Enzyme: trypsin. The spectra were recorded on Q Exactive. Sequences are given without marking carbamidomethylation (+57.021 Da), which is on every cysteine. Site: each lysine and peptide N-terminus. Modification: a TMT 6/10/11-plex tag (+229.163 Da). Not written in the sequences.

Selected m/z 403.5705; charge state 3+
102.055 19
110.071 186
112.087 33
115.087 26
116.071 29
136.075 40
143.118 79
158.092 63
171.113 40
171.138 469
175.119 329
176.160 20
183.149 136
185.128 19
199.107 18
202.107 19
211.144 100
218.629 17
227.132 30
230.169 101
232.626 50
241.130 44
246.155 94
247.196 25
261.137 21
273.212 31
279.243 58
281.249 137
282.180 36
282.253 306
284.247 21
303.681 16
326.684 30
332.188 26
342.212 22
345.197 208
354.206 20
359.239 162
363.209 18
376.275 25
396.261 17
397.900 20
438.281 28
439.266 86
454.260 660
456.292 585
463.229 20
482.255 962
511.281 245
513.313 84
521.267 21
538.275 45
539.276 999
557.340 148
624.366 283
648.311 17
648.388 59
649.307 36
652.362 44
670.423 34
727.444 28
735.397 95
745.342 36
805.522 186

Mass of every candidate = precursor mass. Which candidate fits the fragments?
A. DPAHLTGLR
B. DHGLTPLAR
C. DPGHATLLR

(B)

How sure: 99%
Fragment matches: y1 (175.12) | y2 (246.16) | y3 (359.24) | y4 (456.29) | y5 (557.34) | y6 (670.42) | y7 (727.44) | b1 (345.20) | b2 (482.26) | b3 (539.28) | b4 (652.36) | b4(2+) (326.68) | y1-NH3 (158.09) | y3-NH3 (342.21) | y4-H2O (438.28) | y4-NH3 (439.27) | b2-H2O(2+) (232.63) | b3-H2O (521.27) | b3-H2O(2+) (261.14) | b5-H2O (735.40) | a2 (454.26) | a3 (511.28) | a4 (624.37) | internal-GL-CO (143.12) | internal-GL (171.11) | internal-PL-CO (183.15) | internal-LA (185.13) | internal-TP (199.11) | internal-PL (211.14) | internal-PLA (282.18) | immonium H (110.07) | immonium R-NH3 (112.09) | tag ion (230.17)